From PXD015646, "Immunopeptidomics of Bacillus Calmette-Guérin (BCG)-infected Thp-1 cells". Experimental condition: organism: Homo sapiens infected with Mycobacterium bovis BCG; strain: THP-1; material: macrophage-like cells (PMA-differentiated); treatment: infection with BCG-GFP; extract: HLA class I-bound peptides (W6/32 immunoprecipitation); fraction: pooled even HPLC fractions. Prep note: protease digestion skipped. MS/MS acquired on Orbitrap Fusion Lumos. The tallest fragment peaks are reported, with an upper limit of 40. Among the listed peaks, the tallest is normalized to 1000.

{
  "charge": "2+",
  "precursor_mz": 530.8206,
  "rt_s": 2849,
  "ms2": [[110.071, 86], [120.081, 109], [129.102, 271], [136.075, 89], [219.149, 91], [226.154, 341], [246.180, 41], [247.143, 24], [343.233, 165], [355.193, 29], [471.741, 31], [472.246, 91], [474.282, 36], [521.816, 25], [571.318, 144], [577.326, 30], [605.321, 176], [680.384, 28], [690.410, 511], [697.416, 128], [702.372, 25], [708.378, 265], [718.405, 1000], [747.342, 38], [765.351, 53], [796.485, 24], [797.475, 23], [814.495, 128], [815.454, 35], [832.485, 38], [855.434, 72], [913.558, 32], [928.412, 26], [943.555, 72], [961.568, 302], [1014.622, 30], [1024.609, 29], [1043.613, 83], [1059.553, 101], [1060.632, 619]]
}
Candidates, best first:
* FVARMIPKV - almost certain
Chemical formula: C50H85N13O10S; Error: +0.3 ppm; Share of listed intensity explained: 57%; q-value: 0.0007
Fragment matches: 120.08: Imm-F, 219.15: a2, 246.18: y2, 247.14: b2, 343.23: y3, 474.28: b4, 521.82: parent-H2O(2+), 577.33: a5, 605.32: b5, 690.41: a6, 718.41: b6, 797.48: y7-NH3, 814.50: y7, 815.45: b7, 913.56: y8, 943.56: b8, 1060.63: parent